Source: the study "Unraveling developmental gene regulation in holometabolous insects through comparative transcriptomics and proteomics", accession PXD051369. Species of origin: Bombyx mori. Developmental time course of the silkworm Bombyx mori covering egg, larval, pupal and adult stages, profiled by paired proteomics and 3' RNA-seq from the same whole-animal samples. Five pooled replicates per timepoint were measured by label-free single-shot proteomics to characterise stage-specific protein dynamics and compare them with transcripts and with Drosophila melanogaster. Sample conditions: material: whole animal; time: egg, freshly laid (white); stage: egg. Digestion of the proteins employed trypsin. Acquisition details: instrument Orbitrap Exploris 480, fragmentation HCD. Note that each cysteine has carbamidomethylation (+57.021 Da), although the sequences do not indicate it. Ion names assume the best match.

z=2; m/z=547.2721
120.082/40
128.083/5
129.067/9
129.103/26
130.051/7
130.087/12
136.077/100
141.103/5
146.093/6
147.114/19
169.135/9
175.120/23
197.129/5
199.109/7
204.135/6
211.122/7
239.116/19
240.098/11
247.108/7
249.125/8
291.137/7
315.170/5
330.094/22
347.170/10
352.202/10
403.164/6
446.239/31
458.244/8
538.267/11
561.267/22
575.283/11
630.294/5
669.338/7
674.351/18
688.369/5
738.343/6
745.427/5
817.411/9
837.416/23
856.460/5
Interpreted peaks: 175.120 y1; 347.170 y3; 446.239 y4; 561.267 y5; 674.351 y6; 837.416 y7; 239.116 b2-18; 240.098 b2-17; 403.164 b3-17; 630.294 b5-18; 538.267 p-18(2+); 136.077 immonium Y
Proposed sequence: QQYLDVGDR
Probability correct: 0.99
Next best: none
Mods: none | Chemical formula: C46H72N14O17 | Theoretical neutral mass: 1092.5200 Da | Precursor mass error: +8.8 ppm | Matched intensity: 50% | Measured neutral mass: 1092.530 Da | Stretches of unproven order: G7-D8